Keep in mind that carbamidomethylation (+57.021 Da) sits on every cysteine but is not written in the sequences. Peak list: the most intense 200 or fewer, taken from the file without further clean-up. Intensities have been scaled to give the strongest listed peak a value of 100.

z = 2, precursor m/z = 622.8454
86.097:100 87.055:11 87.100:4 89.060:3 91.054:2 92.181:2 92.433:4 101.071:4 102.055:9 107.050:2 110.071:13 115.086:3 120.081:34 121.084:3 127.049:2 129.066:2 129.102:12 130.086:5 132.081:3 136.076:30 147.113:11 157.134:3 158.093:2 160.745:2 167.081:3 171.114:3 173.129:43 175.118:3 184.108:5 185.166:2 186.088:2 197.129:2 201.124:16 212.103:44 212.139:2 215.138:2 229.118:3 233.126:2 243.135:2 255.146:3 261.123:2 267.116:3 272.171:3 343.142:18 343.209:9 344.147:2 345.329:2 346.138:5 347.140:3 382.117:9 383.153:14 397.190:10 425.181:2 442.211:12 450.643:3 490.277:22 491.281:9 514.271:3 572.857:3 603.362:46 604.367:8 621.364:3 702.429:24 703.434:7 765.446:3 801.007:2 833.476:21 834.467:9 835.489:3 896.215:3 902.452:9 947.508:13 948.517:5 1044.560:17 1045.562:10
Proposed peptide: SIPNMVIFAPR
ID confidence: confident, 99%
Modified residues: none
Molecular formula: C57H93N15O14S
Precursor error: +1.2 ppm
Bonds covered: 9 of 10
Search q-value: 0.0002
Source protein: 1-deoxy-D-xylulose-5-phosphate synthase (dxs, O25121)
Position in protein: 432-442
Taxon: Helicobacter pylori
Measured neutral mass: 1243.676 Da
Stretches of unproven order: S1-I2
Assigned peaks:
86.097 → L/I immonium
603.362 → y5
212.103 → internal PN
173.129 → a2
120.081 → F immonium
702.429 → y6
490.277 → y4
833.476 → y7
343.142 → internal PNM
1044.560 → y9
201.124 → b2
947.508 → y8
442.211 → internal PNMV
87.055 → N immonium
1045.562 → y9 M+1
343.209 → y3
834.467 → y7 M+1
491.281 → y4 M+1
604.367 → y5 M+1
703.434 → y6 M+1
184.108 → internal PN-CO
948.517 → y8 M+1
87.100 → L/I immonium M+1
121.084 → F immonium M+1
175.118 → y1
272.171 → y2
514.271 → y9-NH3++
255.146 → y2-NH3
344.147 → internal PNM M+1
158.093 → y1-NH3

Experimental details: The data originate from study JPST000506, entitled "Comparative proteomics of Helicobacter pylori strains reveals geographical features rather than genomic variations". The sample: organism: Helicobacter pylori. Proteins were proteolysed with trypsin.